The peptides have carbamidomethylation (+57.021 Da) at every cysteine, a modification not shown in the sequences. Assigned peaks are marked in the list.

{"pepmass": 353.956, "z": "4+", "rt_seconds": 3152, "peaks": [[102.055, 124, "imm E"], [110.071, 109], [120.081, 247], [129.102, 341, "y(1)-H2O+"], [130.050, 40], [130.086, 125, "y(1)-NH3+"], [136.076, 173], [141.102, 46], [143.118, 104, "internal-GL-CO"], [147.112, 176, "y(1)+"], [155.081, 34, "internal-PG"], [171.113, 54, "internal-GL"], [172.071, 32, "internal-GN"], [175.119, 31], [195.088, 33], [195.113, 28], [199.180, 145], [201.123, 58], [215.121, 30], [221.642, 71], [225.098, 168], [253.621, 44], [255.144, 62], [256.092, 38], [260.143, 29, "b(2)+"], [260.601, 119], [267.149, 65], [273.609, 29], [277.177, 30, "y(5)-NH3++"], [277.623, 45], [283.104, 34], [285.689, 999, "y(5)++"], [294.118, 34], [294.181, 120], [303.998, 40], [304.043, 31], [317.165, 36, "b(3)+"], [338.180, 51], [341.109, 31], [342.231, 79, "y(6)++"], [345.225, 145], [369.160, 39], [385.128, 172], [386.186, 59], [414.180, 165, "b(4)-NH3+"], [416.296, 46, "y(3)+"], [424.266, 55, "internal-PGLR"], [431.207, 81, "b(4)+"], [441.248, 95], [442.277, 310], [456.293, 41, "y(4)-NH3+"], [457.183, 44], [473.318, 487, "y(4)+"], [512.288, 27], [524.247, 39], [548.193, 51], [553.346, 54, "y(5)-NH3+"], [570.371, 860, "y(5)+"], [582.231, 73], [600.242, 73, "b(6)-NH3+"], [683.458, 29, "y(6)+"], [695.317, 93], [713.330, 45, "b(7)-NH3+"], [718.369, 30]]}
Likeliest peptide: KMGNEGLIPGLRK, very high
PTMs: none | Molecular formula: C61H109N19O17S | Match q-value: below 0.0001 | Protein match: Small ribosomal subunit protein uS14 (rpsZ, A0AAI8MM92) | Location: 46-58 | Organism: Helicobacter cinaedi | Neutral mass: 1411.795 Da | Order taken from the database: K1-M2, E5-L7, L11-R12

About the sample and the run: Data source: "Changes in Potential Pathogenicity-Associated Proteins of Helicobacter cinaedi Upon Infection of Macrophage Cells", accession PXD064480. The sample under study is from Helicobacter cinaedi CCUG 18818 = ATCC BAA-847. The sample: strain: ATCC BAA-847. Proteins were cut into peptides with trypsin. Measured on Q Exactive HF.